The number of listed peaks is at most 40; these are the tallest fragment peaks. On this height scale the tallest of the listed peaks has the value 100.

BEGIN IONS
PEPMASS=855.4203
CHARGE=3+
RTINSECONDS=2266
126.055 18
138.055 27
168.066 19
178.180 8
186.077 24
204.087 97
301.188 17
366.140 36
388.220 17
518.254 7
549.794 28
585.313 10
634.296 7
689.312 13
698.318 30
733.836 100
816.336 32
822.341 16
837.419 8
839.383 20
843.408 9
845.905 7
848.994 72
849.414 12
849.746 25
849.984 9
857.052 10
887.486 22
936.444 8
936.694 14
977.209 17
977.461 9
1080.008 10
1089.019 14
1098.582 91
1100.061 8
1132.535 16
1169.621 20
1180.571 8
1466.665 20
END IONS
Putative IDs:
1) REHANIDAQSGSQ(deam)APNPSTTISPGK [tentative]
2) REHANIDAQ(deam)SGSQAPNPSTTISPGK [speculative]
3) REHAN(deam)IDAQSGSQAPNPSTTISPGK [speculative]
The site of the modification is ambiguous.
What each peak is (top candidate): y3 at 301.188, y4 at 388.220, y9 at 887.486, y11 at 1098.582, y11 2+ at 549.794, y12 at 1169.621, y12 2+ at 585.313, b9 2+ at 518.254, b13 2+ at 698.318, b14 at 1466.665, b14 2+ at 733.836, b16 2+ at 839.383, b21 2+ at 1089.019, b22 2+ at 1132.535, b13-H2O 2+ at 689.312, b21-H2O 2+ at 1080.008, p-H2O 3+ at 849.414, p-NH3 3+ at 849.746

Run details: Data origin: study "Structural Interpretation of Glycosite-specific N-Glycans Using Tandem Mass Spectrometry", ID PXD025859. Experimental condition: organism: Mus musculus; material: brain; treatment: sialidase. Protein digestion was performed with trypsin. For these measurements the instrument was Orbitrap Fusion Lumos and fragmentation was done by HCD.